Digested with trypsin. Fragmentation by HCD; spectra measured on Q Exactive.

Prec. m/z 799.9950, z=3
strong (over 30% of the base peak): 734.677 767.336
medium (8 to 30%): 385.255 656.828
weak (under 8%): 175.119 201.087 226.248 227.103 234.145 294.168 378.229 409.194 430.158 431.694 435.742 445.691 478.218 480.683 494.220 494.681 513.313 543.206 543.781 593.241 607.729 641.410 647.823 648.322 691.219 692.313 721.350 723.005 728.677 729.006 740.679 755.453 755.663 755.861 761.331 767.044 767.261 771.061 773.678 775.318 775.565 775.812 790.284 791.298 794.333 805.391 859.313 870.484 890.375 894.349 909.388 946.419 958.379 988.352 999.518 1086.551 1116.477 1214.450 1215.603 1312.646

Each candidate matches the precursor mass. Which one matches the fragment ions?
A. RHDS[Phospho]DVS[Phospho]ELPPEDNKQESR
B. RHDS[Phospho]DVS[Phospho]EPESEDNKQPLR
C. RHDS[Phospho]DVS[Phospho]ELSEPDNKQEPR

B, which is RHDS[Phospho]DVS[Phospho]EPESEDNKQPLR. Compare the matched b and y ions: 8 for A, 19 for B and 8 for C.

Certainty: very high
Ions assigned: 175.119 y1, 385.255 y3, 513.313 y4, 641.410 y5, 755.453 y6, 378.229 y6++, 870.484 y7, 435.742 y7++, 999.518 y8, 1086.551 y9, 543.781 y9++, 1215.603 y10, 1312.646 y11, 656.828 y11++, 721.350 y12++, 294.168 b2, 409.194 b3, 691.219 b5, 790.284 b6, 647.823 y11-H2O++, 648.322 y11-NH3++, 755.861 y13-H3PO4++, 805.391 y14-H3PO4++, 478.218 b4-H3PO4, 593.241 b5-H3PO4, 692.313 b6-H3PO4, 859.313 b7-H3PO4, 430.158 b7-H3PO4++, 988.352 b8-H3PO4, 494.681 b8-H3PO4++, 543.206 b9-H3PO4++, 1214.450 b10-H3PO4, 607.729 b10-H3PO4++, 894.349 b15-H3PO4++, 958.379 b16-H3PO4++, 767.336 precursor-H3PO4+++, 227.103 int. EP